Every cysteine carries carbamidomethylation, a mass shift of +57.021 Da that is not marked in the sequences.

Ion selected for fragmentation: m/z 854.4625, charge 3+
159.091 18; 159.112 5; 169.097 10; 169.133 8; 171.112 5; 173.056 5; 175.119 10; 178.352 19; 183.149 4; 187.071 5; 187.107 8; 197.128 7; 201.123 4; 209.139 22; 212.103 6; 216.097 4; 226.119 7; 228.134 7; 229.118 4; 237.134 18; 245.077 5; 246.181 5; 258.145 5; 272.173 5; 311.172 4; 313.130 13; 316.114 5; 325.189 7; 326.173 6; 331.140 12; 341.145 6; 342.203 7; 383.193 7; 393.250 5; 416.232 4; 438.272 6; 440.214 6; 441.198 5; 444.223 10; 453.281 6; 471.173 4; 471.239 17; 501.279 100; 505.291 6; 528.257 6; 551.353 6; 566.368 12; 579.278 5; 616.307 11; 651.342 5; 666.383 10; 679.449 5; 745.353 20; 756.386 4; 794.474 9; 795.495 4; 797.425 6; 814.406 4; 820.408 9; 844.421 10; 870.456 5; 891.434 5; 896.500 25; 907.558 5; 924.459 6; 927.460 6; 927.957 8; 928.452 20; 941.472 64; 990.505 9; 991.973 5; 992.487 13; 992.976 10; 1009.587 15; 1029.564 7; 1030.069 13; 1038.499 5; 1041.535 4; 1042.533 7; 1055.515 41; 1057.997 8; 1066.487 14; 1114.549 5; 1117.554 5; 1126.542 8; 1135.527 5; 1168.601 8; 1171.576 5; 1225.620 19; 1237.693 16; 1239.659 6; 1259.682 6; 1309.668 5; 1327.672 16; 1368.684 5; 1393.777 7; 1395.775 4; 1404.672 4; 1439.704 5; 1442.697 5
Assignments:
ion	m/z
y5	501.279
y9	941.472
y10	1055.515
b9	896.500
y7	745.353
y12	1225.620
immonium W	159.091
y9++	471.239
b12	1237.693
b10	1009.587
b3-H2O	313.130
b3	331.140
y6	616.307
y8	844.421
b4	444.223
y1	175.119
internal PV-CO	169.133
y11	1168.601
internal INP	325.189
internal PV	197.128
b14	1393.777
internal IN	228.134
internal PGA	226.119
internal LID	342.203
internal PGAVL	438.272
y10++	528.257
internal PGAVLI	551.353
y9-NH3	924.459
b8	797.425
internal PVE	326.173
b10++	505.291
internal NP	212.103
internal NPVE	440.214
internal AV	171.112
internal PVED	441.198
y14	1439.704
internal ED	245.077
y10-NH3	1038.499
internal NPV	311.172
internal ID	229.118
internal ID-CO	201.123
a4	416.232
Peptide call: GSWIKPGAVLIDVGINPVEDPSAAR [very high, 99%]
Mods: none; Formula: C115H185N31O35; Theoretical neutral mass: 2560.3649 Da; Mass error: +0.3 ppm; Share of listed intensity explained: 56%; Observed mass: 2560.366 Da

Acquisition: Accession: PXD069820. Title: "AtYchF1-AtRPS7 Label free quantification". The sample was obtained from Arabidopsis thaliana. Label-free proteomics of Arabidopsis seedlings overexpressing AtYchF1 or AtRPS7 in their respective knockdown mutant backgrounds. Lines expressing interaction-deficient mutant forms are included to assess the functional significance of the YchF1–RPS7 interaction, with Columbia wild type as a control. Protein digestion was performed with trypsin. MS2 spectra: HCD, acquired on Orbitrap Fusion Lumos.